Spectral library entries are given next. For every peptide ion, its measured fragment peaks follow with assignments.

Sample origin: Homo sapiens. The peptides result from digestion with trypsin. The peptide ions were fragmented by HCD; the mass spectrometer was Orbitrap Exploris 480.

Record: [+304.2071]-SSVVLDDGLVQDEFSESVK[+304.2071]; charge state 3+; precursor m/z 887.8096
	mz:119.732 | y:30
	mz:120.081 | y:175 | label:Imm-F
	mz:185.165 | y:30 | label:internal VL-28
	mz:199.071 | y:49 | label:internal SE-18
	mz:213.160 | y:34 | label:internal VL
	mz:217.082 | y:47 | label:internal SE
	mz:226.082 | y:43
	mz:227.066 | y:80 | label:internal DE-18
	mz:228.134 | y:102 | label:internal VQ
	mz:229.118 | y:62 | label:internal LD
	mz:230.170 | y:163
	mz:231.061 | y:42 | label:internal DD
	mz:244.093 | y:165 | label:internal QD
	mz:245.077 | y:77 | label:internal DE
	mz:286.103 | y:36
	mz:286.140 | y:34 | label:internal DGL
	mz:288.083 | y:102 | label:internal DDG
	mz:305.214 | y:77 | label:cleaved tag
	mz:328.187 | y:39 | label:internal VLD
	mz:339.211 | y:121
	mz:343.161 | y:96 | label:internal VQD
	mz:344.146 | y:102 | label:internal LDD
	mz:346.140 | y:36
	mz:355.125 | y:71 | label:internal QDE-18
	mz:356.109 | y:45
	mz:373.135 | y:143 | label:internal QDE
	mz:388.288 | y:32
	mz:392.145 | y:36 | label:internal DEF
	mz:392.246 | y:83 | label:b1
	mz:395.753 | y:154
	mz:401.167 | y:122 | label:internal LDDG
	mz:443.214 | y:31 | label:internal VLDD
	mz:450.317 | y:44
	mz:451.320 | y:884 | label:y1
	mz:453.267 | y:40
	mz:479.278 | y:115 | label:b2
	mz:500.235 | y:35
	mz:539.291 | y:191
	mz:550.352 | y:90 | label:a3
	mz:550.389 | y:274 | label:y2
	mz:560.337 | y:53 | label:b3-18
	mz:578.347 | y:554 | label:b3
	mz:637.421 | y:401 | label:y3
	mz:649.420 | y:46 | label:a4
	mz:676.412 | y:40
	mz:677.415 | y:999 | label:b4
	mz:748.452 | y:40 | label:y4-18
	mz:766.463 | y:162 | label:y4
	mz:790.499 | y:295 | label:b5
	mz:835.484 | y:33 | label:y5-18
	mz:853.495 | y:290 | label:y5
	mz:905.527 | y:186 | label:b6
	mz:1000.564 | y:124 | label:y6
	mz:1020.554 | y:189 | label:b7
	mz:1059.565 | y:37 | label:b8-18
	mz:1076.572 | y:31
	mz:1077.576 | y:657 | label:b8
	mz:1129.607 | y:43 | label:y7
	mz:1162.664 | y:122 | label:a9
	mz:1172.648 | y:36 | label:b9-18
	mz:1190.660 | y:322 | label:b9
	mz:1244.634 | y:72 | label:y8
	mz:1289.728 | y:137 | label:b10
	mz:1372.694 | y:37 | label:y9
ID confidence: high